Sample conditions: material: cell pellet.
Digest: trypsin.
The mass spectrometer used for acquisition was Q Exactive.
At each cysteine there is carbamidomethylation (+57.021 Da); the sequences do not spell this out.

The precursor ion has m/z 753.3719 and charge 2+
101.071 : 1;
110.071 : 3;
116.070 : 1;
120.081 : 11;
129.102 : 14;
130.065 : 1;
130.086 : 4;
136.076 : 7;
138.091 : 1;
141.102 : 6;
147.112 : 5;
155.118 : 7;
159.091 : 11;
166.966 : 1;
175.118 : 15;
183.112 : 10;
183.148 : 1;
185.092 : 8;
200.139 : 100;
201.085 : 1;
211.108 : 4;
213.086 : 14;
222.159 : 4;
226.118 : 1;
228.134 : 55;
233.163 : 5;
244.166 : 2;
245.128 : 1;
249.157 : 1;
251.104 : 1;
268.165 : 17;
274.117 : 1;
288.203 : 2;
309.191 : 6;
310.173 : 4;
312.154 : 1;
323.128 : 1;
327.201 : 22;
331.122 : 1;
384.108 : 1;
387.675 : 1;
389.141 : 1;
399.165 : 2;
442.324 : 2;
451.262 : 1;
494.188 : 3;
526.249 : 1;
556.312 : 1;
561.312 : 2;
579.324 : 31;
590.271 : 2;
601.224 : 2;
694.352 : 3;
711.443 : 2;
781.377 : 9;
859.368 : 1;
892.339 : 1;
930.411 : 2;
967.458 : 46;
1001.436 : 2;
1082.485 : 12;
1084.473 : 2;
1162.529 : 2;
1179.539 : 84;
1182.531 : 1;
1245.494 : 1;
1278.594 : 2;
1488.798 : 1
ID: NLVPDWSDQYIR (confidence 0.99)
Modified residues: none; Chemical formula: C68H100N18O21; Theoretical neutral mass: 1504.7310 Da; Intensity explained: 79%; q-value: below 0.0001; Neutral mass: 1504.729 Da; Residues whose order the peaks leave open: N1-L2
Peaks accounted for:
200.139: a2+
1179.539: y9+
228.134: b2+
967.458: y7+
579.324: y4+
327.201: b3+
175.118: y1+
213.086: PD internal
1082.485: y8+
159.091: W immonium
781.377: y6+
185.092: PD-CO internal
136.076: Y immonium
309.191: b3-H2O+
211.108: b2-NH3+
310.173: b3-NH3+
494.188: SDQY internal
694.352: y5+
601.224: PDWSD internal
399.165: PDW internal
1278.594: y10+
1162.529: y9-NH3+
590.271: y9++
288.203: y2+
561.312: y4-H2O+
312.154: VPD internal
274.117: WS internal
389.141: DWS internal
331.122: SDQ internal
451.262: y3+
101.071: Q immonium